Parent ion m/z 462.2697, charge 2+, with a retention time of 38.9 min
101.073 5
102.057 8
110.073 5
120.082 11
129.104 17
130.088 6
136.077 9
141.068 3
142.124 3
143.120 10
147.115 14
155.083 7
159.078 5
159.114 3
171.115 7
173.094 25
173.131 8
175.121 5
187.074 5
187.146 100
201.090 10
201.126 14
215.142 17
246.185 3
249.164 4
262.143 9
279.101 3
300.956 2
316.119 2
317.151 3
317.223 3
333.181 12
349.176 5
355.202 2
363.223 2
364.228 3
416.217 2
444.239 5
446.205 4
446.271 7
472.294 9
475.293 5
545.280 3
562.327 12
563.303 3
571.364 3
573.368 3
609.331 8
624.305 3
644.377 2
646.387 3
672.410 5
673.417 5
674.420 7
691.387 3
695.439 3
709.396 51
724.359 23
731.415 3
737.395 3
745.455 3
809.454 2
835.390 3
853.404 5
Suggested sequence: TIFSGTAVK (0.99)
Modified residues: none
Calculated monoisotopic mass: 922.5124 Da
Explained intensity: 59%
Bond coverage: 6 of 8
Measured neutral mass: 922.525 Da
Order not fixed by the main ion series: T1-I2, G5-T6
Identified fragments: 187.146 (a2); 709.396 (y7); 173.094 (int. TA); 215.142 (b2); 129.104 (y1-H2O); 201.126 (y4-NH3²⁺); 147.115 (y1); 562.327 (y6); 120.082 (immonium F); 143.120 (int. AV-CO); 171.115 (int. AV); 155.083 (int. TA-H2O); 130.088 (y1-NH3); 159.078 (int. GT); 475.293 (y5); 246.185 (y2); 691.387 (y7-H2O); 317.223 (y3); 317.151 (int. SGTA); 141.068 (int. GT-H2O); 355.202 (y7²⁺)

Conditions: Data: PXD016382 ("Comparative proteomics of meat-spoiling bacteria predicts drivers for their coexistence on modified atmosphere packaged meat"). Recorded for this sample: material: bacterial cells; medium: meat simulation medium; time: exponential growth phase. The digesting enzyme was trypsin. Spectra were acquired by HCD fragmentation; the instrument was Q Exactive HF-X.